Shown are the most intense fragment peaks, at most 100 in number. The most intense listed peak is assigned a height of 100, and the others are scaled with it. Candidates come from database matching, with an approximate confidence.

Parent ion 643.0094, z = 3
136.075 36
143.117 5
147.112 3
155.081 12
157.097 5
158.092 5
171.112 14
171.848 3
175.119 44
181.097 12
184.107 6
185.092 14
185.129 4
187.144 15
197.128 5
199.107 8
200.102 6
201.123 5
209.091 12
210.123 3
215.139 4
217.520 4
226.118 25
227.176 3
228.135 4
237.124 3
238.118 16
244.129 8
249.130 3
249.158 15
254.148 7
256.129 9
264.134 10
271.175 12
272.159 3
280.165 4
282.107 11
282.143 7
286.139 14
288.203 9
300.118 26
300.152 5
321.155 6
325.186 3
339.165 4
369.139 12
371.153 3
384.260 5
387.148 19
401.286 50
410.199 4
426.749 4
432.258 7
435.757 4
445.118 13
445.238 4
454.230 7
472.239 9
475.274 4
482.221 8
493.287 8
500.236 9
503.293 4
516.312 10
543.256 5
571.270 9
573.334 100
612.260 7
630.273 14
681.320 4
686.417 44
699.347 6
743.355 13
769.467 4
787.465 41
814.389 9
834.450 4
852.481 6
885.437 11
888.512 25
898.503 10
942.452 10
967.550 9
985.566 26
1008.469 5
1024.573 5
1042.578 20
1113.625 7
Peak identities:
- 143.117: int LG-CO
- 155.081: int GP
- 157.097: int PS-CO
- 158.092: y1-NH3
- 171.112: int LG
- 175.119: y1
- 181.097: int PT-H2O
- 185.092: int PS
- 185.129: int IA
- 187.144: int TL-CO
- 197.128: int TL-H2O
- 199.107: int PT
- 200.102: int AAG
- 201.123: int SI
- 215.139: int TL
- 226.118: b2-H2O
- 227.176: int LL
- 238.118: int GPT-H2O
- 244.129: b2
- 254.148: int SIA-H2O
- 256.129: int GPT
- 271.175: y2-NH3
- 272.159: int SIA
- 282.107: int PSD-H2O
- 282.143: int PTT-H2O
- 286.139: int LGD
- 288.203: y2
- 300.118: int PSD
- 300.152: int PTT
- 384.260: y3-NH3
- 387.148: int PSDS
- 401.286: y3
- 410.199: b4-H2O
- 435.757: y8-H2O^2
- 493.287: y9^2
- 500.236: int PSDSI
- 516.312: y4
- 571.270: int PSDSIA
- 573.334: y5
- 612.260: b6-H2O
- 630.273: b6
- 686.417: y6
- 743.355: b7
- 787.465: y7
- 814.389: b8
- 885.437: b9
- 888.512: y8
- 942.452: b10
- 967.550: y9-H2O
- 985.566: y9
- 1024.573: y10-H2O
- 1042.578: y10
- 1113.625: y11
Shortlist:
1. DKPSDSIAAGPTTLGDLLR - 99%
Modifications: none
Molecular formula: C82H139N23O30
Calculated mass: 1926.0058 Da
Intensity explained: 76%

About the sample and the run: The digest was prepared with trypsin. Instrument: Q Exactive (fragmentation by HCD).